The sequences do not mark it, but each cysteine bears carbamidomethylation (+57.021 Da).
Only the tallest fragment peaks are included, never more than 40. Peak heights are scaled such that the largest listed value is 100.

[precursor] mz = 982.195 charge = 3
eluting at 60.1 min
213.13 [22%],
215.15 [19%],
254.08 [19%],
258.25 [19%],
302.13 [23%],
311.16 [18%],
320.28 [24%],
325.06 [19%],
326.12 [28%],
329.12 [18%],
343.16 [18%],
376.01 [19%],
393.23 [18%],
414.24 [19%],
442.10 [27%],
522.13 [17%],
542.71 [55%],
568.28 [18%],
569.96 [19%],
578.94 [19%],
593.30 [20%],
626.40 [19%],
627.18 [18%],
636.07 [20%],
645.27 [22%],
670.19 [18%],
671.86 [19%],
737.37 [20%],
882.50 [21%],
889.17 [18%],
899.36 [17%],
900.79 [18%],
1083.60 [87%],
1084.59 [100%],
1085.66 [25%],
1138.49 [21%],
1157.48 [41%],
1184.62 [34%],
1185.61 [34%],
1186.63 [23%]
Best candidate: LASAVSNQGALGSLASGYLTPDLLEQQIK
How sure: probable
Lower-ranked matches: none close
Modifications: none; Formula: C129H214N34O44; Monoisotopic mass: 2943.5553 Da; Intensity explained: 36%; Cleavages seen: 7 of 28; Organism: Bacillus subtilis; Neutral mass: 2943.563 Da; Residues the ladder does not order: L1-A4, S6-A10, L11-S13, L14-L19, P21-L24, E25-K29
Fragment assignments:
213.13 [22%] ?,
215.15 [19%] ?,
254.08 [19%] b3-H2O,
258.25 [19%] ?,
302.13 [23%] ?,
311.16 [18%] ?,
320.28 [24%] ?,
325.06 [19%] b4-H2O,
326.12 [28%] ?,
329.12 [18%] ?,
343.16 [18%] b4,
376.01 [19%] ?,
393.23 [18%] ?,
414.24 [19%] a5,
442.10 [27%] b5,
522.13 [17%] ?,
542.71 [55%] y9++,
568.28 [18%] ?,
569.96 [19%] ?,
578.94 [19%] b13++,
593.30 [20%] ?,
626.40 [19%] b14-H2O++ or b7-NH3,
627.18 [18%] ?,
636.07 [20%] ?,
645.27 [22%] y5,
670.19 [18%] ?,
671.86 [19%] ?,
737.37 [20%] ?,
882.50 [21%] ?,
889.17 [18%] ?,
899.36 [17%] b10,
900.79 [18%] ?,
1083.60 [87%] y9,
1084.59 [100%] ?,
1085.66 [25%] ?,
1138.49 [21%] b13-H2O,
1157.48 [41%] ?,
1184.62 [34%] y10,
1185.61 [34%] ?,
1186.63 [23%] ?

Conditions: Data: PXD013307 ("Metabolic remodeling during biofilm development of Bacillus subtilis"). Sample source (organism): Bacillus subtilis subsp. subtilis NCIB 3610 = ATCC 6051 = DSM 10. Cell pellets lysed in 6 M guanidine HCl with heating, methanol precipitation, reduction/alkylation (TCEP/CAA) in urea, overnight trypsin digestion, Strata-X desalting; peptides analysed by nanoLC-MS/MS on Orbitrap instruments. Recorded for this sample: strain: NCIB 3610; material: pellicle biofilm cells; time: 28 h. Proteins were subjected to digestion with trypsin. Fragmentation was done with HCD. The fragment scans are low resolution (about ±0.5 m/z).